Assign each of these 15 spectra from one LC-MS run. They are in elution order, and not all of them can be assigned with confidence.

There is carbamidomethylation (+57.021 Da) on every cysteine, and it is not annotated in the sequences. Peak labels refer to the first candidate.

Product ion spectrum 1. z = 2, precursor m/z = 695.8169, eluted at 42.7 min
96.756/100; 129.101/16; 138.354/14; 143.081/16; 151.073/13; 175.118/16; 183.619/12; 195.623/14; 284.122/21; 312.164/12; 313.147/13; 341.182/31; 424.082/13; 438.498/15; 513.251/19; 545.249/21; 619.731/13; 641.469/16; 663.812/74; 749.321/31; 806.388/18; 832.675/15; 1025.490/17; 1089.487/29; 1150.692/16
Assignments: -
Leading candidate: unknown

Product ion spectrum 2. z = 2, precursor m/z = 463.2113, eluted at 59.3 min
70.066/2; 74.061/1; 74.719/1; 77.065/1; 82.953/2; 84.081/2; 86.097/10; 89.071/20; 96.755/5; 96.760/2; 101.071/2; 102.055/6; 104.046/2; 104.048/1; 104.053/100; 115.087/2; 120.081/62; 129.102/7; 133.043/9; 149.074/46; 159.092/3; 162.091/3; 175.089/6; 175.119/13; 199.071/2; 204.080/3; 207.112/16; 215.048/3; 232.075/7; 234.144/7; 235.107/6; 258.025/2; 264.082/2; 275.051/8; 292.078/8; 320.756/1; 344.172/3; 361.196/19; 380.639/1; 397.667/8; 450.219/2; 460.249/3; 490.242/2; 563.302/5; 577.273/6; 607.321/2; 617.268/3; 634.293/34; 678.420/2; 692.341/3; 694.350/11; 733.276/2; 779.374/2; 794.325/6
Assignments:
| m/z | ion |
|---|---|
| 175.119 | y1 +R |
| 460.249 | y4 +VGE |
| 607.321 | y5 +F |
| 694.350 | y6 +S |
| 232.075 | b2 +AC |
| 204.080 | a2 |
| 102.055 | immonium E |
| 120.081 | immonium F |
| 133.043 | immonium C(cam) |
Leading candidate: ACSFVGER - tentative, 45% / something unlisted - tentative, 55%
Likely interfering peptide: MCGSEWR (2+), giving b2 292.078, y2 361.196, y3 490.242, y4 577.273, y5 634.293, y6 794.325

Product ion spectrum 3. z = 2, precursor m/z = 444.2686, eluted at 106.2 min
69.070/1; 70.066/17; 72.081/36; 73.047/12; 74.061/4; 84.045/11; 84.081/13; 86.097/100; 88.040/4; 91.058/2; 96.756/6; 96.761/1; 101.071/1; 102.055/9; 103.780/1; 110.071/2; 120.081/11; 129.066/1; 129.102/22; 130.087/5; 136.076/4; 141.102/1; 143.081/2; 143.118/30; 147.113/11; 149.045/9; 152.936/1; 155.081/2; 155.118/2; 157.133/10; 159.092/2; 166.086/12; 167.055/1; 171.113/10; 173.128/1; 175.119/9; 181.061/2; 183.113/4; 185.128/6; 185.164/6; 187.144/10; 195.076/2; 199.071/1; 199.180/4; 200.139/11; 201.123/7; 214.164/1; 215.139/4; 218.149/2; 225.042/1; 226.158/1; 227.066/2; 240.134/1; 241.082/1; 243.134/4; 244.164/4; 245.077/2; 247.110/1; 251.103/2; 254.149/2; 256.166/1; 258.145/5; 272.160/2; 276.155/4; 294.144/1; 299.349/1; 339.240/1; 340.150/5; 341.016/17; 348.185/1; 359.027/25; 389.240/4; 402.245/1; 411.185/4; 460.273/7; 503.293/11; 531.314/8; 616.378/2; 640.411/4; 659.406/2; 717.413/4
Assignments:
| m/z | ion |
|---|---|
| 175.119 | y1 +R |
| 402.245 | y3 +NL |
| 503.293 | y4 +T |
| 616.378 | y5 +I |
| 171.113 | b2 +AV |
| 272.160 | b3 +T |
| 254.149 | b3-18 |
| 143.118 | a2 |
| 244.164 | a3 |
| 72.081 | immonium V |
| 74.061 | immonium T |
| 86.097 | immonium L/I |
Leading candidate: AVTITNLR - tentative, 60% / something unlisted - tentative, 40%

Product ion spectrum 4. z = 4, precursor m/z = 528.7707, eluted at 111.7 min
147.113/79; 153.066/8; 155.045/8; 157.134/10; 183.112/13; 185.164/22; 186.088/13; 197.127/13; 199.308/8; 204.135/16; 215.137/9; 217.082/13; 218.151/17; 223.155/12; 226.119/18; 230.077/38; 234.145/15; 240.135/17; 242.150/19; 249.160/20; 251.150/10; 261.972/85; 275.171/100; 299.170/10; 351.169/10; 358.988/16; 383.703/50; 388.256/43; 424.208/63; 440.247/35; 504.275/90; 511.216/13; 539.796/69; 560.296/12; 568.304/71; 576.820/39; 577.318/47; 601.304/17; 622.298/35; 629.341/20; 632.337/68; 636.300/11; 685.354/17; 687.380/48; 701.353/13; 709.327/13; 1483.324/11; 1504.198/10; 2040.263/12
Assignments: -
Leading candidate: unassigned

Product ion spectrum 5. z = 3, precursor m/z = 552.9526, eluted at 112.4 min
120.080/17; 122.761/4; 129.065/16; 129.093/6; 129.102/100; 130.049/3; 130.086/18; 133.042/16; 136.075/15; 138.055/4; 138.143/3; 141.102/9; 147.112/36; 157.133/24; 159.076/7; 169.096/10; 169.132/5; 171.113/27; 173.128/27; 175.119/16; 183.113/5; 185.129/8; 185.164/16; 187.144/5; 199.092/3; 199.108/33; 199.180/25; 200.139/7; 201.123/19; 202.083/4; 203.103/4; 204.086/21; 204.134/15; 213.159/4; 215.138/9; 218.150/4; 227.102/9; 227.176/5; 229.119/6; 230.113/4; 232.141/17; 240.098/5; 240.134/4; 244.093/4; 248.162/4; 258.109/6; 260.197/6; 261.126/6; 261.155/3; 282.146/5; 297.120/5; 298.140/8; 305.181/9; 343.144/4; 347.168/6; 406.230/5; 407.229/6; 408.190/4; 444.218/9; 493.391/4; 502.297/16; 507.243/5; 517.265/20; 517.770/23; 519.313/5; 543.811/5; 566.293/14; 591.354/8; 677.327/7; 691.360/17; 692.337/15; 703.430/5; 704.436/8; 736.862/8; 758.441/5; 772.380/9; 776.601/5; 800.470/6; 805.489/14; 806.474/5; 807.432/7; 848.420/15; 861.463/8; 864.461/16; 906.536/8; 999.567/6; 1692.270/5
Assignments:
| m/z | ion |
|---|---|
| 147.112 | y1 +K |
| 204.134 | y2 +G |
| 305.181 | y3 +T |
| 507.243 | y5 +SD |
| 691.360 | y7 +AL |
| 861.463 | y9 +AV |
| 736.862 | y14^2 |
| 772.380 | y15^2 +A |
| 185.129 | b2 +IA |
| 129.102 | y1-18 |
| 130.086 | y1-17 |
| 157.133 | a2 |
| 133.042 | immonium C(cam) |
Leading candidate: IACSINHAVALSDTGK - fairly confident, 95%

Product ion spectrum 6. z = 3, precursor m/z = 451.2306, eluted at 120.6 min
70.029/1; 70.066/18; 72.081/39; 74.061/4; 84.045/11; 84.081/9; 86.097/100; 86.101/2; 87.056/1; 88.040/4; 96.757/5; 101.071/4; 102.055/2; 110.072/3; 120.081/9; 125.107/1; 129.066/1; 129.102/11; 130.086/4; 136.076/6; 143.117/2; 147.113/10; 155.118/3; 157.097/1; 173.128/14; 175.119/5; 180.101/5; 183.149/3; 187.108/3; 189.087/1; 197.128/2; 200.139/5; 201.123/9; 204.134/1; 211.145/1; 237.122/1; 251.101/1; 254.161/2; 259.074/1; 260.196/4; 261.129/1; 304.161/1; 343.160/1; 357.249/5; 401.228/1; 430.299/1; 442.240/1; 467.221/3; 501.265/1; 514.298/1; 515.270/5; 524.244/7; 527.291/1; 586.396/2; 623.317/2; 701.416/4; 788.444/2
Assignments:
| m/z | ion |
|---|---|
| 175.119 | y1 +R |
| 304.161 | y2 +E |
| 467.221 | y3 +Y |
| 524.244 | y4 +G |
| 623.317 | y5 +V |
| 254.161 | b2 +RP |
| 401.228 | b3 +F |
| 515.270 | b4 +N |
| 70.066 | immonium P |
| 72.081 | immonium V |
| 84.045 | immonium E-18 |
| 87.056 | immonium N |
| 88.040 | immonium D |
| 102.055 | immonium E |
| 120.081 | immonium F |
| 136.076 | immonium Y |
Leading candidate: RPFNVDVGYER - fairly confident, 95%

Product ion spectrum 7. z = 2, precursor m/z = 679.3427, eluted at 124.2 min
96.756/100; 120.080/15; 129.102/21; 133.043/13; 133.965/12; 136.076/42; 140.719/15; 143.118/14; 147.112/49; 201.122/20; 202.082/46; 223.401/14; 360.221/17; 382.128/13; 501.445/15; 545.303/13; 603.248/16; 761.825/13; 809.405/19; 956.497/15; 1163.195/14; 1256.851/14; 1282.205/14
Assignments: -
Leading candidate: unassigned

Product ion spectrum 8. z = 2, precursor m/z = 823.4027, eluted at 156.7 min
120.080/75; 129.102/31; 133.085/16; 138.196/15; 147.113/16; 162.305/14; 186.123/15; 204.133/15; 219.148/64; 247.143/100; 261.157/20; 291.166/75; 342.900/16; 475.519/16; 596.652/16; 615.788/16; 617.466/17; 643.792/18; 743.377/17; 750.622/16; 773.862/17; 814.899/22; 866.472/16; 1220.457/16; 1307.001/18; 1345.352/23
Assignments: -
Leading candidate: unknown

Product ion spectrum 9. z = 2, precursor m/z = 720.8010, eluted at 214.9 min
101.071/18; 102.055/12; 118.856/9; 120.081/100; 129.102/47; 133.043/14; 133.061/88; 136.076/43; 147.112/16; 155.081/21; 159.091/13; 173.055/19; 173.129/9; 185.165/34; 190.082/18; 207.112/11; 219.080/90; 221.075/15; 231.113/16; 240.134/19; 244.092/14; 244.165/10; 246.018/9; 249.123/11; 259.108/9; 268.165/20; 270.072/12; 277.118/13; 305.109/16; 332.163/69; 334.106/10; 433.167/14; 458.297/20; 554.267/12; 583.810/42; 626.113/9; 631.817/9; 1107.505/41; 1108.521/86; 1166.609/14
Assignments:
| m/z | ion |
|---|---|
| 133.061 | y1 +N |
| 190.082 | y2 +G |
| 305.109 | y3 +D |
| 433.167 | y4 +Q |
| 277.118 | b2 +EF |
| 173.055 | y2-17 |
| 259.108 | b2-18 |
| 102.055 | a1 |
| 249.123 | a2 |
| 101.071 | immonium Q |
| 120.081 | immonium F |
| 133.043 | immonium C(cam) |
Leading candidate: EFEELCSIQDGN - fairly confident, 85% / something unlisted - doubtful, 15%

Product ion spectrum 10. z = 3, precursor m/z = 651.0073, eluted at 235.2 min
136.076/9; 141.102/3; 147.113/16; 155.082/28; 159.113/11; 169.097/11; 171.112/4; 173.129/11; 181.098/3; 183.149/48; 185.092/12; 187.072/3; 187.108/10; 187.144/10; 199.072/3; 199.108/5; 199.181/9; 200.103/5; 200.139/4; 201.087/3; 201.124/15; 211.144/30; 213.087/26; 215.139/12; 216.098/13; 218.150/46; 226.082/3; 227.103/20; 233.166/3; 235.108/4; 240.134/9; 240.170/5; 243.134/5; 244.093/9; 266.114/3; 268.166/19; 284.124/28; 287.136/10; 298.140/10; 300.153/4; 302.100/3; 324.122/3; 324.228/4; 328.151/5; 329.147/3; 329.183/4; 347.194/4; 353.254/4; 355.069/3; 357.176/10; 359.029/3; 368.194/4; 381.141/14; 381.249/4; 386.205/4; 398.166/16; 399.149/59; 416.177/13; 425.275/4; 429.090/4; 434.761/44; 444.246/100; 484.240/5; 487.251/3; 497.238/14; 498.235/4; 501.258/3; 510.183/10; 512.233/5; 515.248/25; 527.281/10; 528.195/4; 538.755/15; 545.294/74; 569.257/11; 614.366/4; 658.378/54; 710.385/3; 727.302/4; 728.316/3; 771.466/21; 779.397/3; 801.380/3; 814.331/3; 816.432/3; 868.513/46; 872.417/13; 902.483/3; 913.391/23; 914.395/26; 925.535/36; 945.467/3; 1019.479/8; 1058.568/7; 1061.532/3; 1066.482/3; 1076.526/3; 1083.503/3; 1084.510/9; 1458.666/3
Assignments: -
Leading candidate: unidentified

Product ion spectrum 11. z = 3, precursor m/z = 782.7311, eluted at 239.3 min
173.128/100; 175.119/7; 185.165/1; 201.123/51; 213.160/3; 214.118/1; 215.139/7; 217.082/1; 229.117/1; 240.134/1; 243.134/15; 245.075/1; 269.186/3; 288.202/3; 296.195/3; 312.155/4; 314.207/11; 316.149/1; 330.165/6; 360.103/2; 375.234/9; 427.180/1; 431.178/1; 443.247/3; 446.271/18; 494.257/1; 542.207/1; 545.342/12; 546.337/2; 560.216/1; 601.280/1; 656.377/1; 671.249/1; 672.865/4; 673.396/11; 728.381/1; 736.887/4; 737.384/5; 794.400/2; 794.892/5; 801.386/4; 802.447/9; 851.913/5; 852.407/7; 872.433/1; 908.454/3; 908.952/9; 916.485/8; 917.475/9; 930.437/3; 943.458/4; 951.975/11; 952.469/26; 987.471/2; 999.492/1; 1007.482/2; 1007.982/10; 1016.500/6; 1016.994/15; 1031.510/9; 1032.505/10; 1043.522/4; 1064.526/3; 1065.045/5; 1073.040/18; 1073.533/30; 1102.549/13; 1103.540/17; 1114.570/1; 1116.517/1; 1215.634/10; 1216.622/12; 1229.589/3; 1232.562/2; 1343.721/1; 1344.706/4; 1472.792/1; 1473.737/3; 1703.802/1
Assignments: -
Leading candidate: no peptide assigned

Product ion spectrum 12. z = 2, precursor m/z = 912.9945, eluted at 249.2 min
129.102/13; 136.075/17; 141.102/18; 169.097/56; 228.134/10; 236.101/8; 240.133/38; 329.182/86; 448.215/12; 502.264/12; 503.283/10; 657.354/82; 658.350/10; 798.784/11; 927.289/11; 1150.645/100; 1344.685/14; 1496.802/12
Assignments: -
Leading candidate: no confident match

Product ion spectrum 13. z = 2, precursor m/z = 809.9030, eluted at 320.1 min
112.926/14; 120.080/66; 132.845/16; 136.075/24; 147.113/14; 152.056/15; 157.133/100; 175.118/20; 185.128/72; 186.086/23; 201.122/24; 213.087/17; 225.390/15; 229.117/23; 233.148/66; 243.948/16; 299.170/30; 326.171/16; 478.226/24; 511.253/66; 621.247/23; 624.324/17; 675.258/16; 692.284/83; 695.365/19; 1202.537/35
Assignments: -
Leading candidate: not identified

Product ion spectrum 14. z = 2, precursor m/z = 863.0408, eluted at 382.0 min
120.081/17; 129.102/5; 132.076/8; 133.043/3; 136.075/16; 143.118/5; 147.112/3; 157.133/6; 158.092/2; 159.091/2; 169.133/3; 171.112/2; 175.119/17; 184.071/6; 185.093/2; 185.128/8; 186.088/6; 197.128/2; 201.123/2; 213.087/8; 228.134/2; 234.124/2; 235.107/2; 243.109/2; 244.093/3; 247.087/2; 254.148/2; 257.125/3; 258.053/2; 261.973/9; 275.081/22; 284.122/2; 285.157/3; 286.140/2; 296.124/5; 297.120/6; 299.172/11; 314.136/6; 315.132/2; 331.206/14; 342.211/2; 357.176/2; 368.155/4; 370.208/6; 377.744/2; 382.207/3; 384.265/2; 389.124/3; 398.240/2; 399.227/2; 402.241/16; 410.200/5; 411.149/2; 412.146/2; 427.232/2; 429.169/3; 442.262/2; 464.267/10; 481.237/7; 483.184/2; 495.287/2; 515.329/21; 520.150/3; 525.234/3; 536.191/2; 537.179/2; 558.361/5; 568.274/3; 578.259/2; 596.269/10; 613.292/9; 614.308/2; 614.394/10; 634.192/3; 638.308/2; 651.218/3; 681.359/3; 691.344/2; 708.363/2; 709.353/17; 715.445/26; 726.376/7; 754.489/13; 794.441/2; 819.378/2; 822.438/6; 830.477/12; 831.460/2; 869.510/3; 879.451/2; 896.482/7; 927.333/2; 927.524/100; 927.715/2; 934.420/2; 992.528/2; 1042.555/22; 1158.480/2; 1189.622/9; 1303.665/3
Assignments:
| m/z | ion |
|---|---|
| 175.119 | y1 +R |
| 286.140 | b3 +DAV |
| 357.176 | b4 +A |
| 869.510 | b9 |
| 158.092 | y1-17 |
Leading candidate: DAVAILKSALSVLLRR - tentative, 40% / something unlisted - tentative, 60%
Likely interfering peptide: LANAGADIIGINCNFDPDTVLAGVR (3+), giving b2 185.128, b3 299.172, y3 331.206, b4 370.208, b5 427.232, y5 515.329, b7 613.292, y6 614.394, y7 715.445, b8 726.376, y8 830.477, b10 896.482, y9 927.524, y10 1042.555, y11 1189.622, y12 1303.665

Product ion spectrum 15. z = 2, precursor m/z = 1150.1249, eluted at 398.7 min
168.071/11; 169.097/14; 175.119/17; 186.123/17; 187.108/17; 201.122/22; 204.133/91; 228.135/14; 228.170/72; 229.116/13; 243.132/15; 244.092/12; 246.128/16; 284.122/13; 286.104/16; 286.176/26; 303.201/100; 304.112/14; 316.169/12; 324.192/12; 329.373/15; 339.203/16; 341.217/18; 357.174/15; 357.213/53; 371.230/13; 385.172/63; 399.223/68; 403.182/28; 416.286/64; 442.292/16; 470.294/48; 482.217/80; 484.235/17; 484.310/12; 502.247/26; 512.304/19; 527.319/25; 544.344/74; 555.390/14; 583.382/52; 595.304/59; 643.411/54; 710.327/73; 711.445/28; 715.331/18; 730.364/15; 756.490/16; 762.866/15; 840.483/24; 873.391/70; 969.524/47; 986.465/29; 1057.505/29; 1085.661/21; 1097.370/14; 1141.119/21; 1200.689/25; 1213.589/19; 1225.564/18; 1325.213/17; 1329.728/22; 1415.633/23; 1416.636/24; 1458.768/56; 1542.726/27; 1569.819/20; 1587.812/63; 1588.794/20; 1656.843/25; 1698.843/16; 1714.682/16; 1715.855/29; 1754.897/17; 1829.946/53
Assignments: -
Leading candidate: unknown

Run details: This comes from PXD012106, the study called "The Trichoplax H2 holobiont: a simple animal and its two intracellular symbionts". organism=Trichoplax sp. H2. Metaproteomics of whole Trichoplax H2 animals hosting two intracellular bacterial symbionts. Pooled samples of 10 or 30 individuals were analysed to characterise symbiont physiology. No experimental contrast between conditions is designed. Sample conditions: material: whole animals. The peptides result from digestion with trypsin. The mass spectrometer used was Q Exactive, with HCD as the fragmentation method.